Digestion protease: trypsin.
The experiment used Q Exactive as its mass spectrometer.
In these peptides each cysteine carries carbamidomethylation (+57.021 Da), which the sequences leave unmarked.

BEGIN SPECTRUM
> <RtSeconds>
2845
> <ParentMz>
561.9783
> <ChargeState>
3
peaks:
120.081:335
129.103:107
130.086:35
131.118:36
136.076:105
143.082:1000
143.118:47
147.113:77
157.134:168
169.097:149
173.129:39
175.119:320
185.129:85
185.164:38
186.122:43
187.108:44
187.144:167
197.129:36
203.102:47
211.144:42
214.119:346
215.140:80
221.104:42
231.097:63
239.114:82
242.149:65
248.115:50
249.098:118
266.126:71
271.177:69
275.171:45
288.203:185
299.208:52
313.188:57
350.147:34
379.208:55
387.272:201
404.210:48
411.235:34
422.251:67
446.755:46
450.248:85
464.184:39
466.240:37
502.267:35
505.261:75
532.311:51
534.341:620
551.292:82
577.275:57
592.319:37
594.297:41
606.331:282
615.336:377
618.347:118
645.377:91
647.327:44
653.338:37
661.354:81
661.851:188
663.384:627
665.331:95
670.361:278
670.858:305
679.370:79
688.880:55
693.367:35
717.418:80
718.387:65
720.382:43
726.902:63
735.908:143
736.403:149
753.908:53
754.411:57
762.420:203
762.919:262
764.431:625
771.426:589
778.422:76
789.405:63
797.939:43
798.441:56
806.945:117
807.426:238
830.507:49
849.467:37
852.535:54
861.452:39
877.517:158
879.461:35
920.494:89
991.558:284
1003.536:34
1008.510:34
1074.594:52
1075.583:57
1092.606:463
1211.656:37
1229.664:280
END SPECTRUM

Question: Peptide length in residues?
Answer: Residue count: 15.

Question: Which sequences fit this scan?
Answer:
1) AAALQHTNLTEFVLR - very high, 99%

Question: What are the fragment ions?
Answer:
120.081 → imm(F)
143.082 → b2
157.134 → internal AL-CO
175.119 → y1
185.129 → internal AL
186.122 → a3
187.144 → internal LT-CO
197.129 → internal LT-H2O
203.102 → internal TE-CO
214.119 → b3
215.140 → internal LT
221.104 → internal HT-H2O
231.097 → internal TE
239.114 → internal HT
242.149 → internal LQ
266.126 → internal QH
271.177 → y2-NH3
288.203 → y2
313.188 → internal ALQ
379.208 → internal LQH
387.272 → y3
404.210 → b8²⁺
450.248 → internal ALQH
466.240 → internal HTNL
502.267 → b10-H2O²⁺
534.341 → y4
592.319 → b6
606.331 → y10-H2O²⁺
615.336 → y10²⁺
645.377 → y5-H2O
663.384 → y5
670.361 → y11-H2O²⁺
670.858 → y11-NH3²⁺
679.370 → y11²⁺
693.367 → b7
726.902 → y12-H2O²⁺
735.908 → y12²⁺
736.403 → y12²⁺ isotope
762.420 → y13-H2O²⁺
762.919 → y13-NH3²⁺
764.431 → y6
771.426 → y13²⁺
789.405 → b8-H2O
797.939 → y14-H2O²⁺
798.441 → y14-H2O²⁺ isotope
806.945 → y14²⁺
877.517 → y7
920.494 → b9
991.558 → y8
1003.536 → b10-H2O
1074.594 → y9-H2O
1075.583 → y9-NH3
1092.606 → y9
1211.656 → y10-H2O
1229.664 → y10

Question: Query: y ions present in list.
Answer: y1, y2, y3, y4, y5, y6, y7, y8, y9, y10, y11, y12, y13 and y14.

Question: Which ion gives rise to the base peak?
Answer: At m/z 143.082: b2, corresponding to the first 2 residues (AA), charge 1+.

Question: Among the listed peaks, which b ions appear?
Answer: b2, b3, b6, b7, b8 and b9.